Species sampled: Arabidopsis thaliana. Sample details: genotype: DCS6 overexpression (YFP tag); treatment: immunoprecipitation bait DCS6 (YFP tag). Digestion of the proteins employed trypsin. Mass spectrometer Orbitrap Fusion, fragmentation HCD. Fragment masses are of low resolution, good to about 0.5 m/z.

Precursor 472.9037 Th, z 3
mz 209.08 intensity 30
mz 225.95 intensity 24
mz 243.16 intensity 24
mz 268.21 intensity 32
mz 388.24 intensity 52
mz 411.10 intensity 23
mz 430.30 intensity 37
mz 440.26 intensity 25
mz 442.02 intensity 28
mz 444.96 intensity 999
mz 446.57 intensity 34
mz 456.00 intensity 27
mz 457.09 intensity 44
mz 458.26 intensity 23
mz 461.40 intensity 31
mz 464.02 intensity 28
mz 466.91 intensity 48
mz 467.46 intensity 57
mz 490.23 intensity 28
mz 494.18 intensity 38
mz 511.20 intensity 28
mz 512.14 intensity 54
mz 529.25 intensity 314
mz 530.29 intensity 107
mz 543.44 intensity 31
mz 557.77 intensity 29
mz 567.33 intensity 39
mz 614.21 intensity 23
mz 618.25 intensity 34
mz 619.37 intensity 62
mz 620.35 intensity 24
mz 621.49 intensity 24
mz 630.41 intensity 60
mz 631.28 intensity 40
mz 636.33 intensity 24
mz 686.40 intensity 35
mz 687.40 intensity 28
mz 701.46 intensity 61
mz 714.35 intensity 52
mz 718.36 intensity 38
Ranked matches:
  QREDLREWER: 0.99
Calculated mass: 1415.6906 Da; Error: -0.9 ppm; Bond coverage: 4 of 9; Neutral mass: 1415.689 Da; Order taken from the database: Q1-D4, W8-R10
Peaks accounted for:
  388.24 y5(2+)
  444.96 y6(2+)
  490.23 y3
  529.25 b4
  530.29 b4+i
  619.37 y4
  620.35 y4+i